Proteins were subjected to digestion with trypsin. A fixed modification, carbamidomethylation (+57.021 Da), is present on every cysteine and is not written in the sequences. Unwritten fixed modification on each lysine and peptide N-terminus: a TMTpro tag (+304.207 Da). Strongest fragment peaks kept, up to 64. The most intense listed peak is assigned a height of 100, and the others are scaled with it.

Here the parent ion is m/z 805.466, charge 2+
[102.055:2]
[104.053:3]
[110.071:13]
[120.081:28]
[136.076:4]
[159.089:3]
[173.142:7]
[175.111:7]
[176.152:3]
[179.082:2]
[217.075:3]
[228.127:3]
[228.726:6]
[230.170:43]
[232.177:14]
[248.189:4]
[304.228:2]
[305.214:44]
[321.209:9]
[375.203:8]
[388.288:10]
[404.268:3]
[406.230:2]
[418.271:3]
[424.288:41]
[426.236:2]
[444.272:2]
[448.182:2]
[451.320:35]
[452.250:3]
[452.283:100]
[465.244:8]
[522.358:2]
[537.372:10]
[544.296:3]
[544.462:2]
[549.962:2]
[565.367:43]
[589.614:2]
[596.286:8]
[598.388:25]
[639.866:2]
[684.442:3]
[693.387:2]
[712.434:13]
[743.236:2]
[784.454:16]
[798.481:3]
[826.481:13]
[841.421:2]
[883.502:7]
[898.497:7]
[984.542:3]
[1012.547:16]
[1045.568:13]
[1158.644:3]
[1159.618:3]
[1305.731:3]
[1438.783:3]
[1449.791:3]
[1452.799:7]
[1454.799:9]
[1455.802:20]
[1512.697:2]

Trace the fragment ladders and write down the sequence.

Since the precursor at m/z 805.466 has charge 2+, its neutral mass is 1608.917 Da.

The y series is read from the C-terminus and starts from water plus a proton (19.018):
y1 451.320: +432.302 = K(+304.21)
y2 598.388: +147.068 = F
y? 784.454: +186.066 = a mass that would fit W, or A + D, or E + G
y? 898.497: +114.043 = N
y? 1045.568: +147.071 = F
y? 1158.644: +113.076 = L/I
MH+ minus the last y ion: 451.28 = F with the terminal +304.21

The b ions, taken from the N-terminus, build up from a proton (1.007):
b1 452.283: +451.276 = F with the terminal +304.21
b2 565.367: +113.084 = L/I
b3 712.434: +147.067 = F
b4 826.481: +114.047 = N
b5 883.502: +57.021 = G
b6 1012.547: +129.045 = E
b7 1159.618: +147.071 = F
Last b ion to whole peptide (MH+, less water): 432.30 = K(+304.21)

The peptide comes out as FIFNGEFK, calculated mass 1608.916 Da. The steps do not tell L from I, so the letters chosen there are not shown by the ladders.

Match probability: 99%
Labelled peaks: Imm-E = 102.06, Imm-F = 120.08, cleaved tag = 305.21, int IFN = 375.20, a(1) = 424.29, int FNGE = 448.18, y(1) = 451.32, b(1) = 452.28, a(2) = 537.37, b(2) = 565.37, y(2) = 598.39, a(3) = 684.44, b(3) = 712.43, y(4) = 784.45, a(4) = 798.48, b(4) = 826.48, b(5) = 883.50, y(5) = 898.50, a(6) = 984.54, b(6) = 1012.55, y(6) = 1045.57, y(7) = 1158.64, b(7) = 1159.62